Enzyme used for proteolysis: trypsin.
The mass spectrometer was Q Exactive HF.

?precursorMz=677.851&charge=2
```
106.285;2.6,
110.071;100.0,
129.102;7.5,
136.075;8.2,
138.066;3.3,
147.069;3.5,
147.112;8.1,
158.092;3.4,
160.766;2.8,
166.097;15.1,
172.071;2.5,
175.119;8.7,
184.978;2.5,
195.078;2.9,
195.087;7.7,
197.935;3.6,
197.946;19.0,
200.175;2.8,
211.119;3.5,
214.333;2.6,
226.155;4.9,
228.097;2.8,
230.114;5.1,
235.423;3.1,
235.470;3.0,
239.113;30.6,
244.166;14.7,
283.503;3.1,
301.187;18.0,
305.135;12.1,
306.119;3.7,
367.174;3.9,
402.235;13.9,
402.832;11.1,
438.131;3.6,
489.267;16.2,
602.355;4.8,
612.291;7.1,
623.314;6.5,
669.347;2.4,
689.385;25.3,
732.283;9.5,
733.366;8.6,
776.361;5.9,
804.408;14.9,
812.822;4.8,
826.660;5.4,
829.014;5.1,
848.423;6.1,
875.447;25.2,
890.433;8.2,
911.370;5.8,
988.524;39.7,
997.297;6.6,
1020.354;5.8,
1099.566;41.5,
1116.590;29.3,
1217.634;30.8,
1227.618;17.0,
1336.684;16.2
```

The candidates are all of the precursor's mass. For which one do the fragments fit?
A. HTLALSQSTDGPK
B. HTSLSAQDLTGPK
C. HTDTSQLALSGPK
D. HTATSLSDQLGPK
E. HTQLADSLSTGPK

HTQLADSLSTGPK, choice E.

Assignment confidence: almost certain
Fragment annotation: immonium H 110.071 | y1-H2O 129.102 | y1 147.112 | a2 211.119 | y2-H2O 226.155 | internal-TQ 230.114 | b2 239.113 | y2 244.166 | y3 301.187 | b3 367.174 | y4 402.235 | y5 489.267 | y6 602.355 | prec-NH3(2+) 669.347 | y7 689.385 | y8 804.408 | b8-H2O 848.423 | y9 875.447 | y10 988.524 | y11-NH3 1099.566 | y11 1116.590 | y12 1217.634